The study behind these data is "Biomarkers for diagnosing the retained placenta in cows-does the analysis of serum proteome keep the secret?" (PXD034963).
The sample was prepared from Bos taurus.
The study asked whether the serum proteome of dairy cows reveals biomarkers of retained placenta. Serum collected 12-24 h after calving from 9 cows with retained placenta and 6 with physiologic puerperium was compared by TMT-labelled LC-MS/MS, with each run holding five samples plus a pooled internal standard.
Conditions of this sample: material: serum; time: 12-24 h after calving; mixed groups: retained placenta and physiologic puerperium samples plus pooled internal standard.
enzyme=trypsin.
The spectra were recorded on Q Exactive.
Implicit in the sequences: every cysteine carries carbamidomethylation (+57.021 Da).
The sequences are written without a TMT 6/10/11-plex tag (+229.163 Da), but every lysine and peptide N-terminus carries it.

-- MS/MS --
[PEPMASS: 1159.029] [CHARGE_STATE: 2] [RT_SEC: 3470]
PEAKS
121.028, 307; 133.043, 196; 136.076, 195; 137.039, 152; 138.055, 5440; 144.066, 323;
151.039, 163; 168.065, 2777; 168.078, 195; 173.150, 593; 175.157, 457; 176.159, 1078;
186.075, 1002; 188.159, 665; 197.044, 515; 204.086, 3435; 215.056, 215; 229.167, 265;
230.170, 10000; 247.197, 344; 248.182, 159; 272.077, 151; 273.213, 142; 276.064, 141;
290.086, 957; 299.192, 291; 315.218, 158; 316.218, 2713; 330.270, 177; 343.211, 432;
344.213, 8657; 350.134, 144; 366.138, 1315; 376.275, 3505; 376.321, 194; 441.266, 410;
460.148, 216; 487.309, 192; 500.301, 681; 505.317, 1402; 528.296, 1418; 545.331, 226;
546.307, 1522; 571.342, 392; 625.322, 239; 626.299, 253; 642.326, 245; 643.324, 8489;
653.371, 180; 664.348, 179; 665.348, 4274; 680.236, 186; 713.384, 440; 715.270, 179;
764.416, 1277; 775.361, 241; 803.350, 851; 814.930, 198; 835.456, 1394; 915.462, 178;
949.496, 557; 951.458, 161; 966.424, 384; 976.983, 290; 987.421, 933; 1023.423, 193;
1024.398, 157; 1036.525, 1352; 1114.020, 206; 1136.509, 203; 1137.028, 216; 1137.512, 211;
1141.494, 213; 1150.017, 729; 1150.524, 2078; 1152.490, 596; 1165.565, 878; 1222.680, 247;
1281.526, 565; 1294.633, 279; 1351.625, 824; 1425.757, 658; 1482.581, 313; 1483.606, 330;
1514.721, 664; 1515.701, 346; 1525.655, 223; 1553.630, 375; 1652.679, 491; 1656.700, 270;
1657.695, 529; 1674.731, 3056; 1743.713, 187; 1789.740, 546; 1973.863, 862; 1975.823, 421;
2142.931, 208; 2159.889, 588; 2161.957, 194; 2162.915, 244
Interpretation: NPSN[+0.9840]CYGEESNAVCEK 99%
Formula: C89[13C]8H151N23[15N]2O36S2 | Matched intensity: 67% | Order not fixed by the main ion series: none
What each peak is:
mz,ion
376.28,y1
505.32,y2
665.35,y3
764.42,y4
835.46,y5
949.50,y6
1036.53,y7
1165.57,y8
1294.63,y9
1351.63,y10
1514.72,y11
1674.73,y12
1789.74,y13
1973.86,y15
987.42,y15^2
344.21,b1
441.27,b2
528.30,b3
643.32,b4
803.35,b5
966.42,b6
1023.42,b7
1152.49,b8
1281.53,b9
1482.58,b11
1553.63,b12
1652.68,b13
487.31,y2-H2O
1656.70,y12-H2O
1657.70,y12-NH3
625.32,b4-H2O
626.30,b4-NH3
316.22,a1
500.30,a3
775.36,a5
1150.02,p-H2O^2
1150.52,p-NH3^2
276.06,int N[+0.9840]C
350.13,int YGE
460.15,int PSN[+0.9840]C
680.24,int PSN[+0.9840]CYG
133.04,Imm-C(cam)
136.08,Imm-Y
230.17,intact tag